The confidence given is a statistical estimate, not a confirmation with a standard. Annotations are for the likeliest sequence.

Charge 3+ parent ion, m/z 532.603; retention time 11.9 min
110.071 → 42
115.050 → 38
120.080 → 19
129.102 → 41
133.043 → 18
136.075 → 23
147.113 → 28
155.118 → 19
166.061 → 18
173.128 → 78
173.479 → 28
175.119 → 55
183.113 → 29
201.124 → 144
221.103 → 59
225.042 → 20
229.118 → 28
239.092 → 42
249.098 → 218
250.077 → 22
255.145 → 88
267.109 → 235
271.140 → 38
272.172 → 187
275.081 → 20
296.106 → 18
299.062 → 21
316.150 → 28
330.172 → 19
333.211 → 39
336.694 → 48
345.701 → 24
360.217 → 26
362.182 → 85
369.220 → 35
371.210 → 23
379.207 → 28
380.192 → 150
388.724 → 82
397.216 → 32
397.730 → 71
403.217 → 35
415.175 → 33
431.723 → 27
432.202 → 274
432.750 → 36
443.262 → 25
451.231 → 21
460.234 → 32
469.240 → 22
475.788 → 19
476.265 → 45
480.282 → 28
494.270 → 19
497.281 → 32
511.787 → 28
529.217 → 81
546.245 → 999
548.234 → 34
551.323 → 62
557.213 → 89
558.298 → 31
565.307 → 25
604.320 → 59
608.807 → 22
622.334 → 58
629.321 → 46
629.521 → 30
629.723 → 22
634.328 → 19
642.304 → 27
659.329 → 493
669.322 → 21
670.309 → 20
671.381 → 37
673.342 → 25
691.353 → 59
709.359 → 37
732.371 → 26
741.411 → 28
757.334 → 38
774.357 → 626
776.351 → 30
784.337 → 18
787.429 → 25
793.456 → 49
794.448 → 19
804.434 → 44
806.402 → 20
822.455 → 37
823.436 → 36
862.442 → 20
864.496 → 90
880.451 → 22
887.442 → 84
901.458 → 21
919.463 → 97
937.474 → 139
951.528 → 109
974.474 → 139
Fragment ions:
- y1, 175.119
- y2, 272.172
- y3, 432.202
- y4, 546.245
- y5, 659.329
- y6, 774.357
- y7, 887.442
- y8, 974.474
- y9^2, 608.807
- b2, 267.109
- b3, 380.192
- b4, 622.334
- b5, 709.359
- b7, 937.474
- b7^2, 469.240
- y2-NH3, 255.145
- y3-NH3, 415.175
- y4-NH3, 529.217
- y5-NH3, 642.304
- y6-NH3, 757.334
- b2-H2O, 249.098
- b3-H2O, 362.182
- b4-H2O, 604.320
- b5-H2O, 691.353
- b6-H2O, 804.434
- b6-NH3^2, 403.217
- b7-H2O, 919.463
- b7-H2O^2, 460.234
- int(SL-CO), 173.128
- int(SL-H2O), 183.113
- int(SL), 201.124
- int(LD), 229.118
- int(NC[Carbamidomethyl]), 275.081
- int(SLD), 316.150
- int(LK[GG]S), 443.262
- imm. H, 110.071
- imm. C(cam), 133.043
Possible sequences: {"EHLK[GG]SLDINC[Carbamidomethyl]PR": 0.99}
Calculated mass: 1594.7886 Da; Share of listed intensity explained: 69%; Bonds covered: 10 of 11; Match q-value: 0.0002; From protein: Cytochrome P450 2E1 (Cyp2e1, Q05421); Location: 252-263; Species: Mus musculus; Measured neutral mass: 1594.787 Da; Order not fixed by the main ion series: E1-H2

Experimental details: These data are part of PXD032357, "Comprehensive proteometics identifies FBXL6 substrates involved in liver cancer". Origin (species): Mus musculus. The sample: material: liver tissue; health: tumour-adjacent tissue. Protease used: trypsin. Instrument = Orbitrap Fusion; fragmentation = HCD.